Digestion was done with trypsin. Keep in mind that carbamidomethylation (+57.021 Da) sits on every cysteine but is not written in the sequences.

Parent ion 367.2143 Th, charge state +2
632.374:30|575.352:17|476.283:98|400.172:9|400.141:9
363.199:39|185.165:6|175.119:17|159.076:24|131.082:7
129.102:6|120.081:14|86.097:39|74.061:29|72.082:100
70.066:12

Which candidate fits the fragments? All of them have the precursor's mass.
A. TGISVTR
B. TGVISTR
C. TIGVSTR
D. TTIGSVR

Final answer: B, TGVISTR. Matched b and y ion counts: 4 for A, 6 for B, 3 for C and 2 for D.

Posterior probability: 0.99
Fragment assignments: {"175.119": "y1", "363.199": "y3", "476.283": "y4", "575.352": "y5", "632.374": "y6", "159.076": "b2", "74.061": "a1", "131.082": "a2", "72.082": "immonium V", "86.097": "immonium L/I"}